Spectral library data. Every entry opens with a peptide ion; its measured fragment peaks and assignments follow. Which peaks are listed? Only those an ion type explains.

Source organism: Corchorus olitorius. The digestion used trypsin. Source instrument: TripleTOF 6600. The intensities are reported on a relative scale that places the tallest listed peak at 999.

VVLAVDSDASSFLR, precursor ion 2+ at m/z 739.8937
- 312.22 220 (b(3))
- 355.28 20 (a(4))
- 383.27 41 (b(4))
- 548.78 15 (y(10)++)
- 609.34 13 (y(5))
- 680.37 183 (y(6))
- 795.40 31 (y(7))
- 882.44 122 (y(8))
- 997.44 999 (y(9))
- 1096.51 577 (y(10))
- 1097.53 55 (y(10) iso1)
- 1167.56 230 (y(11))
- 1280.65 113 (y(12))
Chance of being right: 99%